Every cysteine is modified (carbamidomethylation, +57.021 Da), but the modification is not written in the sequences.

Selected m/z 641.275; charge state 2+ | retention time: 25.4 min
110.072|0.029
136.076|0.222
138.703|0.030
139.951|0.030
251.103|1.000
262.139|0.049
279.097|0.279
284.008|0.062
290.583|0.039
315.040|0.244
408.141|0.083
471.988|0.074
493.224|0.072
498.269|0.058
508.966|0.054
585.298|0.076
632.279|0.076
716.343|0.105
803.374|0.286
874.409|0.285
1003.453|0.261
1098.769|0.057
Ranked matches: {"N(deam)YEASMSHVDK": "99%"}
PTMs: deamidation on N1 | Molecular formula: C53H80N14O21S | Calculated monoisotopic mass: 1280.5343 Da | Share of listed intensity explained: 81% | Source protein: Inositol polyphosphate-5-phosphatase A (INPP5A, Q14642) | Protein positions: 60-70 | Neutral mass: 1280.535 Da | Residues whose order the peaks leave open: N1-Y2, H8-V9, D10-K11
Matched peaks:
110.072|0.029 (imm H)
136.076|0.222 (imm Y)
138.703|0.030 (?)
139.951|0.030 (?)
251.103|1.000 (a2)
262.139|0.049 (y2)
279.097|0.279 (b2)
284.008|0.062 (?)
290.583|0.039 (?)
315.040|0.244 (?)
408.141|0.083 (b3)
471.988|0.074 (?)
493.224|0.072 (y9-H2O++)
498.269|0.058 (y4)
508.966|0.054 (?)
585.298|0.076 (y5)
632.279|0.076 (?)
716.343|0.105 (y6)
803.374|0.286 (y7)
874.409|0.285 (y8)
1003.453|0.261 (y9)
1098.769|0.057 (?)

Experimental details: The specimen is from Homo sapiens. The proteins had been digested by trypsin. Peptide fragmentation: HCD.